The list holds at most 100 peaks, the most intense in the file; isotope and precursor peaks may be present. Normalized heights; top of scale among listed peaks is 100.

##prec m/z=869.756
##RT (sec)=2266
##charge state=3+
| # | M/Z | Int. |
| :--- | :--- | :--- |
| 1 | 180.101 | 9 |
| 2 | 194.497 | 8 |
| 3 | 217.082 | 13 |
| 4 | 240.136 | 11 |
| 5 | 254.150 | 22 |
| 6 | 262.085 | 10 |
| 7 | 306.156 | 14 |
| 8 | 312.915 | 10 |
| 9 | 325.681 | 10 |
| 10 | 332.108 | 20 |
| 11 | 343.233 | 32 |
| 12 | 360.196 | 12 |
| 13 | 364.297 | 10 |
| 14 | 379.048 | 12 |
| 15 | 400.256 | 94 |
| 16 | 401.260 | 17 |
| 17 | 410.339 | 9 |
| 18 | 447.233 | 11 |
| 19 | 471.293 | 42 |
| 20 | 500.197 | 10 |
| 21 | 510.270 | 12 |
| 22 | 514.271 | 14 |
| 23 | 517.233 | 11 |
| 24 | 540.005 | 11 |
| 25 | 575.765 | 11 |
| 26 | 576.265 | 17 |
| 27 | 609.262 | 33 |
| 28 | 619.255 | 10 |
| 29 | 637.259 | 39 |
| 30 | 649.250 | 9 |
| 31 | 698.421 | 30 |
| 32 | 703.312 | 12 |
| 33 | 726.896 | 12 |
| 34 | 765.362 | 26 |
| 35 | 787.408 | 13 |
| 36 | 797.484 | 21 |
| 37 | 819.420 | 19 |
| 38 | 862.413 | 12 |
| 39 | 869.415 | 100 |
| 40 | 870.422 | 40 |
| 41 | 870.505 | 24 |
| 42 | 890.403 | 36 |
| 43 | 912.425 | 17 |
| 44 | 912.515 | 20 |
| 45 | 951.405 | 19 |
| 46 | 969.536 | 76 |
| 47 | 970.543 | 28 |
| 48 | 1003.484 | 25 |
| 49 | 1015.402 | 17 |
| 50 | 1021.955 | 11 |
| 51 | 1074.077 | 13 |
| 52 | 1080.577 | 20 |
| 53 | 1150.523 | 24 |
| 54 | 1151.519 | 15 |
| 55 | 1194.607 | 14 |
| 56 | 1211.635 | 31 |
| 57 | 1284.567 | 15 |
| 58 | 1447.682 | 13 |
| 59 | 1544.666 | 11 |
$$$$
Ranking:
#1 TDDPAHPGVLM(ox)VM(ox)NQGDVNLAGPVK - 99%
Cleavages seen: 15 of 24
Observed mass: 2606.246 Da
Residues the ladder does not order: T1-D2, P4-A5, P7-V9, V12-M13, N14-Q15, N19-L20, P23-K25
Annotated peaks: 217.082 = b2, 254.150 = int. PGV, 262.085 = int. M(ox)N, 306.156 = int. PAH, 332.108 = b3, 343.233 = y3, 360.196 = int. VLM(ox), 400.256 = y4, 401.260 = y4 13C, 471.293 = y5, 500.197 = b5, 514.271 = int. PGVLM(ox), 575.765 = b11^2, 609.262 = a6, 619.255 = b6-H2O, 637.259 = b6, 698.421 = y7, 797.484 = y8, 890.403 = b9, 912.515 = y9, 969.536 = y10, 970.543 = y10 13C, 1003.484 = b10, 1080.577 = y11-NH3, 1150.523 = b11, 1151.519 = b11 13C, 1194.607 = y12-NH3, 1211.635 = y12

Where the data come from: Sample species: Chlorobaculum tepidum TLS. Sample conditions: material: extracellular sulfur globules; time: 40 hours post incubation. Digestion protease: trypsin. The fragments were produced by HCD.